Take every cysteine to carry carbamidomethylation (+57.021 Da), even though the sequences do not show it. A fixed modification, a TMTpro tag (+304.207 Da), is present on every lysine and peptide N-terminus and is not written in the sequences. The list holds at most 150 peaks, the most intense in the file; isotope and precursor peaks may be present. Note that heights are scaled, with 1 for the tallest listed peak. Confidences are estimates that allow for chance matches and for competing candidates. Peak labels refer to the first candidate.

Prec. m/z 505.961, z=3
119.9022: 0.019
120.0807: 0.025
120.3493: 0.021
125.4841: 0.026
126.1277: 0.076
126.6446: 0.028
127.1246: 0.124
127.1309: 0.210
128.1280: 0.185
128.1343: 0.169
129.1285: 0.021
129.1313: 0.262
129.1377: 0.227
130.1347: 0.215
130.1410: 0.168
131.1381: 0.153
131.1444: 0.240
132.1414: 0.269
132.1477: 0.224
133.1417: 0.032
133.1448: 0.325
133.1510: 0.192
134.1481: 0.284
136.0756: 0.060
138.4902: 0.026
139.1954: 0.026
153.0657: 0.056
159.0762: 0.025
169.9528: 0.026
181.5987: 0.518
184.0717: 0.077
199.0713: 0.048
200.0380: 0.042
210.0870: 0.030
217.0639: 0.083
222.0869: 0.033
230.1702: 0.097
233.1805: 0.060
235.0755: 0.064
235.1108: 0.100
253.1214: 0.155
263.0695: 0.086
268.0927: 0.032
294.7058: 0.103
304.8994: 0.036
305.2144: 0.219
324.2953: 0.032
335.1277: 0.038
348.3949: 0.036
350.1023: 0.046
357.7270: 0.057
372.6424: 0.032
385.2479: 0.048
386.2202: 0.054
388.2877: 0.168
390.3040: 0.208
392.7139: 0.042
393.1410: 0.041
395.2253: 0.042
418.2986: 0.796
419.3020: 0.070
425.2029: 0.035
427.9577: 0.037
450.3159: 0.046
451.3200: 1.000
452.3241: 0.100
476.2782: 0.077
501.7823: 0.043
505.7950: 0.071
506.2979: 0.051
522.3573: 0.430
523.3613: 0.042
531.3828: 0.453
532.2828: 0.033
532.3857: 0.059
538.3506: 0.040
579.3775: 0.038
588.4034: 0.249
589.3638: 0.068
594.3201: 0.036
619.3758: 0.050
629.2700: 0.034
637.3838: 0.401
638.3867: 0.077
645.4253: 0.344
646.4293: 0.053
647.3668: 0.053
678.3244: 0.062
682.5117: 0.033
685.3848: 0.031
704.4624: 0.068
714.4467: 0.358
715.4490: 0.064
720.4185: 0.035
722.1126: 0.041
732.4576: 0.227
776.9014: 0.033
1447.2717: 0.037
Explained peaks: 126.1277 is reporter, 127.1246 is reporter, 127.1309 is reporter, 128.1280 is reporter, 128.1343 is reporter, 129.1285 is reporter, 129.1313 is reporter, 129.1377 is reporter, 130.1347 is reporter, 130.1410 is reporter, 131.1381 is reporter, 131.1444 is reporter, 132.1414 is reporter, 132.1477 is reporter, 133.1417 is reporter, 133.1448 is reporter, 133.1510 is reporter, 134.1481 is reporter, 217.0639 is int. SM[Oxidation]-18, 235.0755 is int. SM[Oxidation], 263.0695 is int. M[Oxidation]D, 305.2144 is cleaved tag, 350.1023 is int. SM[Oxidation]D, 390.3040 is a1, 392.7139 is y4^2+, 418.2986 is b1, 419.3020 is b1 iso1, 451.3200 is y1, 452.3241 is y1 iso1, 522.3573 is y2, 523.3613 is y2 iso1, 531.3828 is b2, 532.3857 is b2 iso1, 588.4034 is b3, 619.3758 is y3-18, 637.3838 is y3, 638.3867 is y3 iso1, 645.4253 is b4, 646.4293 is b4 iso1, 704.4624 is a5, 714.4467 is b5-18, 715.4490 is b5-18 iso1, 720.4185 is y4-64, 732.4576 is b5
Peptide call: IIGGSM[Oxidation]DAK - secure
Modified residues: oxidation on M6
Molecular formula: C53[13C]14H116N12[15N]4O20S
Theoretical neutral mass: 1514.8624 Da
Bond coverage: 8 of 8
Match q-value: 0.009
Source protein: Haptoglobin (Hp, Q61646)
Position in protein: 103-111
Measured neutral mass: 1514.861 Da
Residues whose order the peaks leave open: none

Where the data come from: Sample source (organism): Mus musculus. Experimental condition: material: liver; mixed channels: liver from 8 mouse strains (129S1/SvImJ, A/J, C57BL/6J, CAST/EiJ, NOD/ShiLtJ, NZO/HlLtJ, PWK/PhJ, WSB/EiJ). Digestion enzyme: trypsin. Measured on Orbitrap Eclipse (HCD).